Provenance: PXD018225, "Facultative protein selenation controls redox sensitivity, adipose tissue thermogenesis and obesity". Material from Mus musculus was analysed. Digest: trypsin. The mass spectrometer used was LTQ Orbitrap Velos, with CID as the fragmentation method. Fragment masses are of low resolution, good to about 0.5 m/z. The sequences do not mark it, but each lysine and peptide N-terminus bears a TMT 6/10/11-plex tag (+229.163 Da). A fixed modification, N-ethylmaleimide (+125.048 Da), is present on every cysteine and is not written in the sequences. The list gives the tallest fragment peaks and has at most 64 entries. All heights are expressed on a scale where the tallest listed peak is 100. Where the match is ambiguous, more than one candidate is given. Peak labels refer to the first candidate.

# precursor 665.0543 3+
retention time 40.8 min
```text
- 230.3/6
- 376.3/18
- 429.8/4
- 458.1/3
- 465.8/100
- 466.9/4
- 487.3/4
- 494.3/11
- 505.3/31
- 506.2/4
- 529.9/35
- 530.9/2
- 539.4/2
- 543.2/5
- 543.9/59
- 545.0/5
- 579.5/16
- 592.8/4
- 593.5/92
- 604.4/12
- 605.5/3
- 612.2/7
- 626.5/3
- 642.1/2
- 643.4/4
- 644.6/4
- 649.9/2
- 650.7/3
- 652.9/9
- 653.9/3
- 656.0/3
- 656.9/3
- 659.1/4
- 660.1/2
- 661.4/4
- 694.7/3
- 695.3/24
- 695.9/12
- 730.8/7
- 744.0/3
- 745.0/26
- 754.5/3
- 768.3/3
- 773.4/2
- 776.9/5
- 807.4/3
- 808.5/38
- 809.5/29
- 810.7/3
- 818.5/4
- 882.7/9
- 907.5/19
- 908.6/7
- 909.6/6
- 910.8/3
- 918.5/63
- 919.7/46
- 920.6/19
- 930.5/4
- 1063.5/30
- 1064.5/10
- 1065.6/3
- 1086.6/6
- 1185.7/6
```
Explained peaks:
mz,ion
376.3,y1 +K
505.3,y2 +E
604.4,y3 +V
661.4,y4 +G
808.5,y5 +F
907.5,y6 +V
1063.5,y8 +GV
930.5,b3 +CKD
465.8,b3^2+
494.3,b4^2+ +G
1086.6,b5 +V
543.9,b5^2+
1185.7,b6 +V
593.5,b6^2+
695.3,b8^2+ +FG
745.0,b9^2+ +V
487.3,y2-18
643.4,y4-18
506.2,y2 13C
605.5,y3 13C
908.6,y6 13C
1064.5,y8 13C
Putative peptide: CKDGVVFGVEK
Assignment confidence: 0.99
Precursor error: +4.4 ppm; Explained intensity: 59%; Cleavages seen: 8 of 10; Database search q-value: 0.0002; Taxon: Mus musculus; Order not fixed by the main ion series: C1-D3